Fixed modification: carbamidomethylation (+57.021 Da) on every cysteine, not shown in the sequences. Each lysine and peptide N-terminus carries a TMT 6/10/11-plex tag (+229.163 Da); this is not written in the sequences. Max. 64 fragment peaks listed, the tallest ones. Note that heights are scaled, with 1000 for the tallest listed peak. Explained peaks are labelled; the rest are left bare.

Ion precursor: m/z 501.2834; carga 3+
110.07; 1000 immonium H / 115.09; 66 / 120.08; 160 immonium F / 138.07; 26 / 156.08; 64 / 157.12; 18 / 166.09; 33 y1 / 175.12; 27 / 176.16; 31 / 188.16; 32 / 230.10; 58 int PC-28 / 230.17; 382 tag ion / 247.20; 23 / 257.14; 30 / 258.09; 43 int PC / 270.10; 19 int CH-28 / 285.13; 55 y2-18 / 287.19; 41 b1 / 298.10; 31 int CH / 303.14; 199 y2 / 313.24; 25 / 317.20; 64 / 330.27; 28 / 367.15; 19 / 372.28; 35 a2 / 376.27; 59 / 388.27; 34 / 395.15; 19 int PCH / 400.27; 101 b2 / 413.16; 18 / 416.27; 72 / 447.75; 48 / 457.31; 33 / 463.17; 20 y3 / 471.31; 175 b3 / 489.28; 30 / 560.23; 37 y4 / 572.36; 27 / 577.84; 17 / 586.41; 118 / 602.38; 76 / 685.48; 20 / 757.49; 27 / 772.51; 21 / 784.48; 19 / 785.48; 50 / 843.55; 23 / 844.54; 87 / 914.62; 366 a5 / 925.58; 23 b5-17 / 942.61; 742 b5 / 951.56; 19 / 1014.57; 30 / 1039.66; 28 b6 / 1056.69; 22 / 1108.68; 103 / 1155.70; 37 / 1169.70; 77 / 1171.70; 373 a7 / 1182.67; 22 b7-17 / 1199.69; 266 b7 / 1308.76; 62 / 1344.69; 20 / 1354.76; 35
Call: GIANKPCHF
Match confidence: confident, 99%
Other possibilities: n/a
Theoretical neutral mass: 1500.8277 Da
Precursor error: +0.4 ppm
Intensity explained: 72%
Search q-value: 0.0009
Protein: Calponin-homology (CH) domain-containing protein (NEMVEDRAFT_v1g239614, A7RNL3)
Protein positions: 1018-1026
Observed mass: 1500.828 Da
Order not fixed by the main ion series: N4-K5

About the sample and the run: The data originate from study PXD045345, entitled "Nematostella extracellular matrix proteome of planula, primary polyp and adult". Organism of origin: Nematostella vectensis. Conditions of this sample: material: decellularized mesoglea (extracellular matrix). Digested with trypsin. The data come from Q Exactive.